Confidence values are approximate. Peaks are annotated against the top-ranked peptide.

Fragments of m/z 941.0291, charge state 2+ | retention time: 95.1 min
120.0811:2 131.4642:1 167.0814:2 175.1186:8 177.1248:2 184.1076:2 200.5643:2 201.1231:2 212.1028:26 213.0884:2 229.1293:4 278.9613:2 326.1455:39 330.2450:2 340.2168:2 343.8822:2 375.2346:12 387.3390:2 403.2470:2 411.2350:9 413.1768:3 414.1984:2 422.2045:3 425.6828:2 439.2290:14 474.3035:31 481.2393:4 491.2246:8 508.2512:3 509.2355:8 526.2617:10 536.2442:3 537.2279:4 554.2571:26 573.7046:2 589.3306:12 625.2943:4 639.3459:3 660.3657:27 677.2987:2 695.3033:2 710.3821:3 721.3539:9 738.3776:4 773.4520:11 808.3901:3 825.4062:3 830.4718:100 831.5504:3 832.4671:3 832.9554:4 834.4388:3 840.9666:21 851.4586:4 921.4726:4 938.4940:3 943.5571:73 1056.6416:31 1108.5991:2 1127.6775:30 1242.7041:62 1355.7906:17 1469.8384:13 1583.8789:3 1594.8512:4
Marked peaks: 830.4718 = y8 | 943.5571 = y9 | 1242.7041 = y12 | 326.1455 = internal-PNN | 1056.6416 = y10 | 474.3035 = y4 | 1127.6775 = y11 | 660.3657 = y6 | 212.1028 = internal-PN | 554.2571 = internal-PNNLD | 840.9666 = y16++ | 1355.7906 = y13 | 439.2290 = internal-PNNL | 1469.8384 = y14 | 589.3306 = y5 | 375.2346 = y3 | 773.4520 = y7 | 526.2617 = b5 | 509.2355 = b5-NH3 | 175.1186 = y1 | 921.4726 = b9-NH3 | 625.2943 = internal-PNNLDA | 1583.8789 = y15 | 508.2512 = b5-H2O | 825.4062 = b8 | 639.3459 = b6 | 413.1768 = internal-SPNN | 808.3901 = b8-NH3 | 938.4940 = b9 | 1108.5991 = b11 | 201.1231 = b2 | 414.1984 = internal-NLDA | 184.1076 = internal-PN-CO
Suggested sequence: LSPNNLDALIGLADVSLR
Posterior probability: 99%
Elemental formula: C82H141N23O27 | Calculated monoisotopic mass: 1880.0367 Da | Precursor error: +3.7 ppm | Protein match: Uncharacterized protein (THSYN_22205, A0A2K8UCR9) | Location: 503-520 | Neutral mass: 1880.044 Da

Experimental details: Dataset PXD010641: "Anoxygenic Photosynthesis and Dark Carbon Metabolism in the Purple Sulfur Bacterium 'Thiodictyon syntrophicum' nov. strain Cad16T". The sample is from Candidatus Thiodictyon syntrophicum str. Cad16. Experimental condition: strain: Cad16T; genome: GCA_002813775.1; material: cells from in situ dialysis bag culture; medium: autotrophic Pfennig's medium II; setting: Lake Cadagno chemocline, in situ. The protein sample was treated with trypsin for digestion. Tandem mass spectra were obtained on Q Exactive by means of HCD fragmentation.